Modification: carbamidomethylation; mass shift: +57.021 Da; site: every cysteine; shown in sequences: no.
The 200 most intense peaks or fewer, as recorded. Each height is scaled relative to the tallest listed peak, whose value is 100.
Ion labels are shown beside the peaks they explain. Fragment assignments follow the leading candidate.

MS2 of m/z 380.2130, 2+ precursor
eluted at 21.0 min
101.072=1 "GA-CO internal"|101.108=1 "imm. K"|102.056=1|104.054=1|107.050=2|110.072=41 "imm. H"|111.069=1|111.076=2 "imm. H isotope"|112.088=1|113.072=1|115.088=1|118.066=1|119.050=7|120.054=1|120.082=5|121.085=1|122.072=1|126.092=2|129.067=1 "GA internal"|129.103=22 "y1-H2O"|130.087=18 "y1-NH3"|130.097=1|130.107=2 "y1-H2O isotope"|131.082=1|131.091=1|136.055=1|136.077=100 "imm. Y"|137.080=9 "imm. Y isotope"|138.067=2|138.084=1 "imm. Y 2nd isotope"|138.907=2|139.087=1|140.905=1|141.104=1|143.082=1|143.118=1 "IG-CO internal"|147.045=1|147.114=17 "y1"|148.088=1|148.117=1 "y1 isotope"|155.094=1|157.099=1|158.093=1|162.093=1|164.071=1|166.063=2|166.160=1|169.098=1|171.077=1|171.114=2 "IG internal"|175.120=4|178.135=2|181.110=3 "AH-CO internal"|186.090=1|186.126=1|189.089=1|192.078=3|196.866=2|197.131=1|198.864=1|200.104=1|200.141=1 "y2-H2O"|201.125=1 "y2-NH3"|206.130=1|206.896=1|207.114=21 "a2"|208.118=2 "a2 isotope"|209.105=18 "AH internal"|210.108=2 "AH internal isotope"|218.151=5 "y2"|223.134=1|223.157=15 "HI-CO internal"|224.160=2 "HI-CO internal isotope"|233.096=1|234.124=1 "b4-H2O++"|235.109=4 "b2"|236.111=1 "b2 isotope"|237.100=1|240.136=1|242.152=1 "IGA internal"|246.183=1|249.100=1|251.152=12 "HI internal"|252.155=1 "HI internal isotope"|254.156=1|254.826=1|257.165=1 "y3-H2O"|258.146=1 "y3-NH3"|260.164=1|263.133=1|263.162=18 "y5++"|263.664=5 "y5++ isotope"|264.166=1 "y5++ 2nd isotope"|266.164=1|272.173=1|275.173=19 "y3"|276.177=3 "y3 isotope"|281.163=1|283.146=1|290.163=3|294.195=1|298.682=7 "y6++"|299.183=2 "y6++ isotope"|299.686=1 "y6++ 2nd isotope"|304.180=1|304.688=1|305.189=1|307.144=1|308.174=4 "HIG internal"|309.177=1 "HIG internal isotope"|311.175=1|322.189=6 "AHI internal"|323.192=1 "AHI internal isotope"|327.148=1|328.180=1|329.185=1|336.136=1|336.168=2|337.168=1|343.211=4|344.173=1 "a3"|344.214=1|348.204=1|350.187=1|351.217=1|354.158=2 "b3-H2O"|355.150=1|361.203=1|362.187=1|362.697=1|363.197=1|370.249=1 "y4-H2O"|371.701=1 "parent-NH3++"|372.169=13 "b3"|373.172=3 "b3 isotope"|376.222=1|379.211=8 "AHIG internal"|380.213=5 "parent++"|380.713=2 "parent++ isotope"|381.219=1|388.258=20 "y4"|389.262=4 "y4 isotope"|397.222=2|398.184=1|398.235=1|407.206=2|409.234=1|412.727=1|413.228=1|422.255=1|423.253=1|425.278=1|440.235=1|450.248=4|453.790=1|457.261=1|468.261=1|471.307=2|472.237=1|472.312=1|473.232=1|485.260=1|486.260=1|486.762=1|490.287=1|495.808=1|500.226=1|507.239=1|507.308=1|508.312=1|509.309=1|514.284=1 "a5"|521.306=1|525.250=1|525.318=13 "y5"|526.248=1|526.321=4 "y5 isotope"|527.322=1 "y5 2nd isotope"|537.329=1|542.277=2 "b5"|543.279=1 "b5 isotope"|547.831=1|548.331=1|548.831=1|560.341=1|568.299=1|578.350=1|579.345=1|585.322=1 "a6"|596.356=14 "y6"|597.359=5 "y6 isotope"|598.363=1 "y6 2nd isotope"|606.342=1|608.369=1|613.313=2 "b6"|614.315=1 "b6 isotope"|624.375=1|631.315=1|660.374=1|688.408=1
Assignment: YAHIGAK
Match probability: 99%
Runners-up: none close
PTMs: none
Formula: C35H54N10O9
Precursor error: +5.2 ppm
Share of listed intensity explained: 79%
Backbone bonds with an ion: 6 of 6
From protein: Protein SUR7 (SUR7, Q5A4M8)
Position in protein: 175-181

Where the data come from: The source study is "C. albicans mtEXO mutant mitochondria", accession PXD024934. This sample is of Candida albicans origin. Experimental condition: material: isolated mitochondria; extract: FASP trypsin digest. Digestion enzyme: trypsin. Instrument used: LTQ Orbitrap Elite. Fragmentation used: HCD.